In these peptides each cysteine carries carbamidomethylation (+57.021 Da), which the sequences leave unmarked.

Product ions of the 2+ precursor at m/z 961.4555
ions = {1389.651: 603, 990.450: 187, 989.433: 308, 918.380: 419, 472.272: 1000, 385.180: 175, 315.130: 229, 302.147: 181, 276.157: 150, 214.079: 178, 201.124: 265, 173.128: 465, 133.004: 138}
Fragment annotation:
y2 +EK	276.16
y4 +PV	472.27
y9	989.43
y13	1389.65
b2 +TV	201.12
a2	173.13
int PGF	302.15
Proposed peptide: TVSGSTPGFVSEEGDPVEK
Estimated probability: 90%
PTMs: none
Elemental formula: C82H128N20O33
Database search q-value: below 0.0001
Protein's organism: Streptococcus pneumoniae
Order not shown by the fragments: T1-V2, S3-T6, P7-V10, S11-D15, P16-V17, E18-K19

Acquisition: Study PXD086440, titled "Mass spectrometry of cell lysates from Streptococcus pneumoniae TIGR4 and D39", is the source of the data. Species listed for the study: Streptococcus pneumoniae TIGR4 and Streptococcus pneumoniae D39. The sample: strain: D39; genotype: wild type; material: cell lysate; extract: size-exclusion fractions 4-5, >10 kDa, SDS-PAGE band. The peptides result from digestion with trypsin. MS/MS acquired on Q Exactive HF.